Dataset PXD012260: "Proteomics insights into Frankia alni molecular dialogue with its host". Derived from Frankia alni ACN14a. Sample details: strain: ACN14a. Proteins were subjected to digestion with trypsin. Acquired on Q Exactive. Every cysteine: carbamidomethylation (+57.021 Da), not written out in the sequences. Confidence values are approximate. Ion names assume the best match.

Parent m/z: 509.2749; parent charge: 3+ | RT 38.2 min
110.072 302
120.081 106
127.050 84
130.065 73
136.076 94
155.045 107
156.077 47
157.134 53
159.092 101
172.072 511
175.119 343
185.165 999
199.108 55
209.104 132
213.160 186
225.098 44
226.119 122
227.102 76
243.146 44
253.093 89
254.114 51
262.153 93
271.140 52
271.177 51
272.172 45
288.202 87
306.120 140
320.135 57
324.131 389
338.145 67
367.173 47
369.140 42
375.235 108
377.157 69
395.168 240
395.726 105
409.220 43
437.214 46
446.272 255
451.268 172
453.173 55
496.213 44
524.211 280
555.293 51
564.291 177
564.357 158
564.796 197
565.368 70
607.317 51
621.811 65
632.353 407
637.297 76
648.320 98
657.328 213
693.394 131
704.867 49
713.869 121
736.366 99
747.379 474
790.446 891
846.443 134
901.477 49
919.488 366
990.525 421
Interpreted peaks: imm H at 110.072 | imm Y at 136.076 | y1 at 175.119 | a2 at 185.165 | internal EP-CO at 199.108 | internal HA at 209.104 | b2 at 213.160 | internal DH-CO at 225.098 | internal EP at 227.102 | internal DH at 253.093 | y2-NH3 at 271.177 | y2 at 288.202 | internal HAE-H2O at 320.135 | internal ADH at 324.131 | internal HAE at 338.145 | internal ADHA at 395.168 | y6 2+ at 395.726 | internal IADH at 437.214 | y3 at 451.268 | internal DHAE at 453.173 | y9-H2O 2+ at 555.293 | y9 2+ at 564.291 | y4 at 564.357 | y9 2+ isotope at 564.796 | b6 at 607.317 | y10 2+ at 621.811 | y11-H2O 2+ at 648.320 | y11 2+ at 657.328 | y5 at 693.394 | y12-H2O 2+ at 704.867 | y12 2+ at 713.869 | b7 at 736.366 | y6 at 790.446 | y7-H2O at 901.477 | y7 at 919.488 | y8 at 990.525
Assignment: VIADHAEPELYLR, probability 90%
PTMs: none
Molecular formula: C69H108N18O21
Mass error: +6.0 ppm
Cleavages seen: 12 of 12
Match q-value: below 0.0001
Protein match: Thioredoxin domain-containing protein (FRAAL5494, Q0REI3)
Position in protein: 256-268
Taxon: Frankia alni
Measured neutral mass: 1524.803 Da
Order taken from the database: none